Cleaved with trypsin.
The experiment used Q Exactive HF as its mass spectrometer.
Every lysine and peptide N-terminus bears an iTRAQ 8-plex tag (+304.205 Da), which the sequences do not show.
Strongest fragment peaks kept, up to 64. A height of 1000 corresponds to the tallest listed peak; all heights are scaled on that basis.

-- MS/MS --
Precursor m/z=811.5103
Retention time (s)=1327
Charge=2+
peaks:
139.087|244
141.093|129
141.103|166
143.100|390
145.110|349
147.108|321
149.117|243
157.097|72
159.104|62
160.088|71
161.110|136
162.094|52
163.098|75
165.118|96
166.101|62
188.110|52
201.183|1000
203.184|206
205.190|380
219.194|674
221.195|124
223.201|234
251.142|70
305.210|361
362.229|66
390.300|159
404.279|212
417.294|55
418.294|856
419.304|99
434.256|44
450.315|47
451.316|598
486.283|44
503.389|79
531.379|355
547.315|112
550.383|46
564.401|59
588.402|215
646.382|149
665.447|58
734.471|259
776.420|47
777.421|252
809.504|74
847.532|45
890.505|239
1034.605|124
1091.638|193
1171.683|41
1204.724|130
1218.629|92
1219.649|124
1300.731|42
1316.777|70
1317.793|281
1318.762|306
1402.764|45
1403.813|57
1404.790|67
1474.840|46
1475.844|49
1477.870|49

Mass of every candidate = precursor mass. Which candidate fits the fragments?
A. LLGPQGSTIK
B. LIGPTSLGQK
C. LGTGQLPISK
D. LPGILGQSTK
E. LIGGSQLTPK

A
The counts of b and y ions that match are 11 for A, 8 for B, 4 for C, 4 for D and 8 for E.

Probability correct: 0.99
Assigned peaks: b1 (418.294); y1 (451.316); whole tag (305.210); b2 (531.379); y4-H2O (734.471); b3 (588.402); y8 (1091.638); a1 (390.300); y9 (1204.724); y7 (1034.605); a2 (503.389); y5 (809.504); y2 (564.401); y3 (665.447); b9 (1171.683)